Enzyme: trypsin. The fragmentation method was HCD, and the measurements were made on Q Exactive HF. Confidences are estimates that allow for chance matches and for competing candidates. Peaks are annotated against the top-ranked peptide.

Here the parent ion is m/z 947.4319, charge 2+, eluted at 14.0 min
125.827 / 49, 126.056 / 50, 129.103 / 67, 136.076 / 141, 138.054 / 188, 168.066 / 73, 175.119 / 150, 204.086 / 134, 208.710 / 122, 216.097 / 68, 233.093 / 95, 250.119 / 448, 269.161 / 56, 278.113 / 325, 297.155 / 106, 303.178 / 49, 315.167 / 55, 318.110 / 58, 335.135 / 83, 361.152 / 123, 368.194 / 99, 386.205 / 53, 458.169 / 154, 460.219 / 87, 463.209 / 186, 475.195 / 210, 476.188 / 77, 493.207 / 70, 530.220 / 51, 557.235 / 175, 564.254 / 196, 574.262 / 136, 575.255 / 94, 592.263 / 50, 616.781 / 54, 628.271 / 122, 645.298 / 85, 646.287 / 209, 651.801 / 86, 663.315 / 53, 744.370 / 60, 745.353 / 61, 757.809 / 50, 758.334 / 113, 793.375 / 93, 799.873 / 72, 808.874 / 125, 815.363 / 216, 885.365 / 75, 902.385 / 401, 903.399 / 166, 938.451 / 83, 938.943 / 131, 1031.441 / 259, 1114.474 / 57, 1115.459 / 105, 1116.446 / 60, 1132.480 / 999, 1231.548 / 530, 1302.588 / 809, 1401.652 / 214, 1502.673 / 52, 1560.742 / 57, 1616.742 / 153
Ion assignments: y1 (175.119) | y2 (303.178) | y3 (463.209) | y4 (564.254) | y5 (758.334) | y6 (815.363) | y7 (902.385) | y8 (1031.441) | y9 (1132.480) | y10 (1231.548) | y11 (1302.588) | y11++ (651.801) | y12 (1401.652) | y15 (1616.742) | y15++ (808.874) | b2 (278.113) | b3 (335.135) | b5 (493.207) | b6 (592.263) | b7 (663.315) | y7-NH3 (885.365) | y9-H2O (1114.474) | y9-NH3 (1115.459) | y15-H2O++ (799.873) | b3-NH3 (318.110) | b5-H2O (475.195) | b6-H2O (574.262) | b6-NH3 (575.255) | b7-H2O (645.298) | b7-NH3 (646.287) | b8-H2O (744.370) | b8-NH3 (745.353) | a2 (250.119) | int GGT (216.097) | int GGTV (315.167) | imm. Y (136.076)
First choice: NYGGTVAVTESGH(cam)TC(cam)QR
Assignment confidence: highly likely
Mods: carbamidomethylation on H13 and carbamidomethylation on C15 | Molecular formula: C76H120N26O29S | Explained intensity: 73% | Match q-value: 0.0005 | Neutral mass: 1892.849 Da | Stretches of unproven order: N1-Y2, G4-T5